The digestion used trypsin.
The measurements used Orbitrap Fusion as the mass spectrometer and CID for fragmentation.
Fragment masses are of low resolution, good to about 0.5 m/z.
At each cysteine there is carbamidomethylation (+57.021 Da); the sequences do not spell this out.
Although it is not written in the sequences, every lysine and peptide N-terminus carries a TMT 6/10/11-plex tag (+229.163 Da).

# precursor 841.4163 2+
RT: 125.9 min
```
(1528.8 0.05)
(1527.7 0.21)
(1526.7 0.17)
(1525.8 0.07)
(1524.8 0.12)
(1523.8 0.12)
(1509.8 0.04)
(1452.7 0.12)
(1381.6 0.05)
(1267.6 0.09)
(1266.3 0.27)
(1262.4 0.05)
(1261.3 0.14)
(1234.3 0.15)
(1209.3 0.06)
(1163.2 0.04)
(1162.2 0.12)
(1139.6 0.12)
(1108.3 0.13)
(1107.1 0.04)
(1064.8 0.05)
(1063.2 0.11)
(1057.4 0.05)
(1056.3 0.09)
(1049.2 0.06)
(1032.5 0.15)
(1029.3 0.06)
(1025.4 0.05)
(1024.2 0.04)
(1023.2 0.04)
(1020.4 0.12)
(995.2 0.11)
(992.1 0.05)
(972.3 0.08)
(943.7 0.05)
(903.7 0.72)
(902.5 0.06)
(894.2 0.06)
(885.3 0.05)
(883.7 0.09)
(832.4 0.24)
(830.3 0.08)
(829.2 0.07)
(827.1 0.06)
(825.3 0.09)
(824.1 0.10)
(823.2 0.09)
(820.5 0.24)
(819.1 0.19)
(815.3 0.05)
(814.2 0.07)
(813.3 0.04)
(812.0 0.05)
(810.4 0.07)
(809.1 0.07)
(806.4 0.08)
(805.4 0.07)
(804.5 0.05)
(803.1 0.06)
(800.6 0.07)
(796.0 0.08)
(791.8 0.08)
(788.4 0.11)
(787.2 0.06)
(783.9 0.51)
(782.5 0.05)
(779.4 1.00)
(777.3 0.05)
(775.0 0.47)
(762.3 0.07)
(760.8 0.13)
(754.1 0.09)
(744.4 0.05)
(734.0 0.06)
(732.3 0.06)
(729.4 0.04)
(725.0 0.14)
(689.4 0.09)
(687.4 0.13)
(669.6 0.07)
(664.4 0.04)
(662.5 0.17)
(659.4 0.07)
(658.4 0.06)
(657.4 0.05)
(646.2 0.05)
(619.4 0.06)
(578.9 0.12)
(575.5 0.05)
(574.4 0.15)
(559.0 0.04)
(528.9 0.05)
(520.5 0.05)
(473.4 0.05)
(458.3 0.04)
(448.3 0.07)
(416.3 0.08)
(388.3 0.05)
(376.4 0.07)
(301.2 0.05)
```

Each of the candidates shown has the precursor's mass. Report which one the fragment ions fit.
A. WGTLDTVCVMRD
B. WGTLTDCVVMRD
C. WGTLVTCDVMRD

B, WGTLTDCVVMRD.

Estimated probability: 99%
Fragment matches:
* 619.4 = y5
* 779.4 = y6
* 894.2 = y7
* 995.2 = y8
* 1108.3 = y9
* 1266.3 = y11
* 416.3 = b1
* 473.4 = b2
* 574.4 = b3
* 687.4 = b4
* 788.4 = b5
* 903.7 = b6
* 1063.2 = b7
* 1261.3 = b9
* 775.0 = b11++
* 762.3 = y6-NH3
* 885.3 = b6-H2O
* 659.4 = a4
* 832.4 = parent-H2O++
* 575.5 = b3 13C
* 1262.4 = b9 13C